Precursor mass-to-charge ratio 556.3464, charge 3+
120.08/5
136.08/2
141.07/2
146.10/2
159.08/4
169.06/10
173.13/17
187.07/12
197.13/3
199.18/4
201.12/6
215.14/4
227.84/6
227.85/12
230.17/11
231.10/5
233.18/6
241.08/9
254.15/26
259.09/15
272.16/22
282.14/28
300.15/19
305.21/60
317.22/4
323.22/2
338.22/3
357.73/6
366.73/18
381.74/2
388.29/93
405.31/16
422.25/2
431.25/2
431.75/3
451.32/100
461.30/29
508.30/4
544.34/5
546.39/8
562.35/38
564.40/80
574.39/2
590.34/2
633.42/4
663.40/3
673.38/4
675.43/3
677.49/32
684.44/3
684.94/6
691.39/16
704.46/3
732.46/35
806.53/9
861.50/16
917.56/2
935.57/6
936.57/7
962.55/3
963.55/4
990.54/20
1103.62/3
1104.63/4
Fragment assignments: 451.32: y(1) +K[+304.2071], 564.40: y(2) +L, 677.49: y(3) +L, 806.53: y(4) +E, 935.57: y(5) +E, 684.44: y(6)(2+) +K[+304.2071], 187.07: b(2) +[+42.0106]-GS, 300.15: b(3) +L, 732.46: b(4) +K[+304.2071], 366.73: b(4)(2+), 861.50: b(5) +E, 431.25: b(5)(2+), 990.54: b(6) +E, 1103.62: b(7) +L, 546.39: y(2)-18, 917.56: y(5)-18, 675.43: y(6)-18(2+), 169.06: b(2)-18, 282.14: b(3)-18, 357.73: b(4)-18(2+), 422.25: b(5)-18(2+), 159.08: a(2), 272.16: a(3), 704.46: a(4), 962.55: a(6), 173.13: internal SL-28, 201.12: internal SL, 231.10: internal EE-28, 241.08: internal EE-18, 259.09: internal EE, 544.34: internal K[+304.2071]E-18, 562.35: internal K[+304.2071]E, 633.42: internal SLK[+304.2071], 673.38: internal K[+304.2071]EE-18, 691.39: internal K[+304.2071]EE, 305.21: intact tag, 936.57: y(5) iso1
Candidates, best first:
1) [+42.0106]-GSLK[+304.2071]EELLK[+304.2071] 99%
Bond coverage: 7 of 8
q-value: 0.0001
Neutral mass: 1666.017 Da

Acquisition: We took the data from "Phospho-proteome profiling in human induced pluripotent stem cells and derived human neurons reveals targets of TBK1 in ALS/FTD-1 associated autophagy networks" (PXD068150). Species: Homo sapiens. The sample: method: TMTpro 18-plex, Orbitrap HCD MS2. Digested with trypsin. The peptide ions were fragmented by HCD.